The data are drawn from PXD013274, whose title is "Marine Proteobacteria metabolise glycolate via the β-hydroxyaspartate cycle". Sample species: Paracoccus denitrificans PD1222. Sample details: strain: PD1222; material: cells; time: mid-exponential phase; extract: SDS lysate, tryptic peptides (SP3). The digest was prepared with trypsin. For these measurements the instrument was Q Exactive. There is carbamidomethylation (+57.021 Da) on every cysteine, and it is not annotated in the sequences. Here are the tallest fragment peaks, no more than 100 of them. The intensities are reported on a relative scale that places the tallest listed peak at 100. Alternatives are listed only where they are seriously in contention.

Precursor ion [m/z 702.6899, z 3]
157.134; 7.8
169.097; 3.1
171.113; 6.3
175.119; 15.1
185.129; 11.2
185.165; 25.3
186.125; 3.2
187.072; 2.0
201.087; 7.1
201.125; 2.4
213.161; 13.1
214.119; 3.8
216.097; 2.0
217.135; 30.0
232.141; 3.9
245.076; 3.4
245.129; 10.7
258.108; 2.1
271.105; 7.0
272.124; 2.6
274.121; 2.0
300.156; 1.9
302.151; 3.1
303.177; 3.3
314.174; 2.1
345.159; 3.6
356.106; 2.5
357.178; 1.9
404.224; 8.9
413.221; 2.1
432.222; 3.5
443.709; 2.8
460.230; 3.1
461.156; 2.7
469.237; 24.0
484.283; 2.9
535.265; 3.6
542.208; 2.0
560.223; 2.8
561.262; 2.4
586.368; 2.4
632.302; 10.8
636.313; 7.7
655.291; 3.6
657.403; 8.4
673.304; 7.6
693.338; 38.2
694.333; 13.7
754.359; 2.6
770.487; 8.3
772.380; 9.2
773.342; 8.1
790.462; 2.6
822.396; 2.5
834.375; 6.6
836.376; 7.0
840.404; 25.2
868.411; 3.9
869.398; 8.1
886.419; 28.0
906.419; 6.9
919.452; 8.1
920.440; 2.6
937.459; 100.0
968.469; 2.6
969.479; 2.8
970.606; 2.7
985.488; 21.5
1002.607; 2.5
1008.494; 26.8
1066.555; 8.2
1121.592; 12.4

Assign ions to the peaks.
175.119	y1 +R
232.141	y2 +G
303.177	y3 +A
404.224	y4 +T
535.265	y5 +M
636.313	y6 +T
693.338	y7 +G
840.404	y8 +F
937.459	y9 +P
469.237	y9++
1008.494	y10 +A
1121.592	y11 +L
213.161	b2 +LV
673.304	b6
772.380	b7 +V
886.419	b8 +N
985.488	b9 +V
822.396	y8-H2O
919.452	y9-H2O
920.440	y9-NH3
460.230	y9-H2O++
655.291	b6-H2O
754.359	b7-H2O
868.411	b8-H2O
869.398	b8-NH3
968.469	b9-NH3
185.165	a2
169.097	AP internal
186.125	VN-CO internal
214.119	VN internal
217.135	PF-CO internal
245.076	ED internal
245.129	PF internal
302.151	PFG internal
461.156	SEDE internal
969.479	b9-NH3 13C

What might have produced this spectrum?
LVSEDEVNVLAPFGTMTAGR (confidence 99%)
Likely co-fragmented peptide: IAEAVVAVEEDAAMAAEAEGR/3 at m/z 701.34, with b2 185.129, b3 314.174, y4 432.222, y5 561.262, y6 632.302, y8 834.375